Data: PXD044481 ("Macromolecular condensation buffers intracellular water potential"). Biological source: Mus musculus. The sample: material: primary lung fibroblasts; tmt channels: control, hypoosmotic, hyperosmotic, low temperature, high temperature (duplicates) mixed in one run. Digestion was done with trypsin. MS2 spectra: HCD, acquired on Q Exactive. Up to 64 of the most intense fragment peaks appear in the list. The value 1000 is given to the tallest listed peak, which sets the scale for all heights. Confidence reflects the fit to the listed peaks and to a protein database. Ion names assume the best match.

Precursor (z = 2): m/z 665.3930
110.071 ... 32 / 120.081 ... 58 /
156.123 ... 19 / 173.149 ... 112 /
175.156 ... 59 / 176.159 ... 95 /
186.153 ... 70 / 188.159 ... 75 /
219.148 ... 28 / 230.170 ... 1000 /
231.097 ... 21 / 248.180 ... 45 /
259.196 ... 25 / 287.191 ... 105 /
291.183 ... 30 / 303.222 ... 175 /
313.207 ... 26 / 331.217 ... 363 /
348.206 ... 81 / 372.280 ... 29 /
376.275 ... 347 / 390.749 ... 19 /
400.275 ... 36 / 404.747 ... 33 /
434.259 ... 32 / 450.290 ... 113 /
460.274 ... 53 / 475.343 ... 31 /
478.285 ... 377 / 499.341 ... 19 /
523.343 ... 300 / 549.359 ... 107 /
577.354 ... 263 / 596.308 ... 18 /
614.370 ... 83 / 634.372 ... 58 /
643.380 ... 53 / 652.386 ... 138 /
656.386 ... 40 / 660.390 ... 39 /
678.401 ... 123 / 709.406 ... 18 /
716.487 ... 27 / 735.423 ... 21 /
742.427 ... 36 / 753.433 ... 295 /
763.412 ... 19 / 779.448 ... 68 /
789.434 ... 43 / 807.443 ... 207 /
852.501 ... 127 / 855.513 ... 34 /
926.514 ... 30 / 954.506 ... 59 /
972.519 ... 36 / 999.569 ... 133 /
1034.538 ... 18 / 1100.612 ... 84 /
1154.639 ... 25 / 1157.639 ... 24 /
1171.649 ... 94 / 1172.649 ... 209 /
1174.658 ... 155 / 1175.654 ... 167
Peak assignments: 376.275: y(1) | 523.343: y(2) | 652.386: y(3) | 753.433: y(4) | 852.501: y(5) | 999.569: y(6) | 331.217: b(1) | 478.285: b(2) | 577.354: b(3) | 678.401: b(4) | 807.443: b(5) | 954.506: b(6) | 634.372: y(3)-H2O | 735.423: y(4)-H2O | 460.274: b(2)-H2O | 660.390: b(4)-H2O | 789.434: b(5)-H2O | 303.222: a(1) | 450.290: a(2) | 549.359: a(3) | 779.448: a(5) | 926.514: a(6) | 656.386: precursor-H2O²⁺ | 231.097: int. TE | 120.081: immonium F | 230.170: whole tag
Matches:
* (tmt)-TFVTEFK(tmt)	0.99
Formula: C58[13C]8H102N10[15N]2O16; Monoisotopic mass: 1328.7746 Da; Precursor mass error: -2.4 ppm; Bond coverage: 6 of 6; Protein: Protein HEG homolog 1 (Heg1, E9Q7X6); Organism: Mus musculus; Residues whose order the peaks leave open: none